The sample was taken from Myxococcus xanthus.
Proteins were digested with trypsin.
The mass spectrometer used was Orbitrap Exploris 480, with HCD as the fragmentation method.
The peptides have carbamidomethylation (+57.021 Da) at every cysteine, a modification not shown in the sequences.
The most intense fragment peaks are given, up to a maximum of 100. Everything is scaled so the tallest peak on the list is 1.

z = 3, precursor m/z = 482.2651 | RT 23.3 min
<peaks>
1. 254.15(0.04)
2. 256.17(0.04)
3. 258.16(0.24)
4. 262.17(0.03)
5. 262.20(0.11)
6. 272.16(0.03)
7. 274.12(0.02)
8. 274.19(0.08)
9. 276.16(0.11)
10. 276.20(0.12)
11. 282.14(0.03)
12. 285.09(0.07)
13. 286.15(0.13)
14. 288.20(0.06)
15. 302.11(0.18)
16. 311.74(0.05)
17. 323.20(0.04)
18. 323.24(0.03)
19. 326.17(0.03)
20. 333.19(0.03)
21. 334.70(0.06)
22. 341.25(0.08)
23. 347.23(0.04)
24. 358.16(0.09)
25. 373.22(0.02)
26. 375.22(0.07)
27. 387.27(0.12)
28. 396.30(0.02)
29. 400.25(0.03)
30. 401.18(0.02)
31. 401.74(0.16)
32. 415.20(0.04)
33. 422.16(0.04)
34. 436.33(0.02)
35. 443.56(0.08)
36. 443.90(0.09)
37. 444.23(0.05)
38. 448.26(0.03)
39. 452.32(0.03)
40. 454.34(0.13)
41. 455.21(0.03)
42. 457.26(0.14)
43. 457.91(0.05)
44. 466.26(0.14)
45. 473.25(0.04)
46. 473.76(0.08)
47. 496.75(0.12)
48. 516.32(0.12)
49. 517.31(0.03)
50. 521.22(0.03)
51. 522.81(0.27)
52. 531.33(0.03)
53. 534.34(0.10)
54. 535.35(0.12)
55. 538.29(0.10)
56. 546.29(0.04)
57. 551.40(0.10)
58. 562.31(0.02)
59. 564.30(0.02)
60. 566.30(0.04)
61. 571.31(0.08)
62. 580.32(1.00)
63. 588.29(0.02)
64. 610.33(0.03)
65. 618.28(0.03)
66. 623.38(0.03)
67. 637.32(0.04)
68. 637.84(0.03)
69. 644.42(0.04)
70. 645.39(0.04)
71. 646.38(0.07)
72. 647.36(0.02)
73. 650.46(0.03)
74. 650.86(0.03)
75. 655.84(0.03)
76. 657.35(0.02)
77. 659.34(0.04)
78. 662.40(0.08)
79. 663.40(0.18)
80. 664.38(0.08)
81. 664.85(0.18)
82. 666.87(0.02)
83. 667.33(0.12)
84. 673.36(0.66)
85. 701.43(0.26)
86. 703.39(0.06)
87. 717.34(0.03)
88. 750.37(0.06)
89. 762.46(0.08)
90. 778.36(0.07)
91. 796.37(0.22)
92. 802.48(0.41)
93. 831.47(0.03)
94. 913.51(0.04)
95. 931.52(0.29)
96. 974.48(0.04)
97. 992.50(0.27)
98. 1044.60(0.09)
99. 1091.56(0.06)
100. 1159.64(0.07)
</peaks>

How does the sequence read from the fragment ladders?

A precursor at m/z 482.2651 with charge 3+ means a neutral mass of 1443.773 Da.

The y-ion series, read from the C-terminus, with a start of 19.018 (water plus a proton):
y2 274.19: +255.17 = maybe R + V; order not shown
y3 387.27: +113.08 = L/I
y4 516.32: +129.05 = E
y5 644.42: +128.10 = K
y6 701.43: +57.01 = G
y7 802.48: +101.05 = T
y8 931.52: +129.04 = E
y9 1044.60: +113.08 = L/I
y10 1159.64: +115.04 = D
Going from the last y ion to the whole peptide (MH+): 285.14 = maybe E + R, or V + W; order not shown

We read the b series from the N-terminus, starting from a proton (1.007):
b2 286.15: +285.14 = maybe E + R, or V + W; order not shown
b3 401.18: +115.03 = D

What the steps support is [gap 285.14]DLETGKEL[gap 255.17]; they leave the rest open. Read L as L or I.

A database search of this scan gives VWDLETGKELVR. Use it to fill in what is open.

285.14: VW, 285.148 by calculation
255.17: VR, 255.170 by calculation
The whole peptide comes to 1443.772 Da, against 1443.773 measured.

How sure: almost certain
Identified fragments:
274.19 → y2
387.27 → y3
516.32 → y4
644.42 → y5
701.43 → y6
802.48 → y7
401.74 → y7(2+)
931.52 → y8
466.26 → y8(2+)
1044.60 → y9
522.81 → y9(2+)
1159.64 → y10
580.32 → y10(2+)
673.36 → y11(2+)
286.15 → b2
401.18 → b3
913.51 → y8-H2O
457.26 → y8-H2O(2+)
571.31 → y10-H2O(2+)
664.85 → y11-NH3(2+)
258.16 → a2
274.12 → WD-CO internal
302.11 → WD internal
358.16 → DLE internal
415.20 → WDL internal
Another precursor seems to contribute: LLKVPVEEYVEK/3 at m/z 482.61, with y3 375.22, b4 454.34, y4 538.29, b6 650.46, y5 667.33, y6 796.37, y8 992.50, y9 1091.56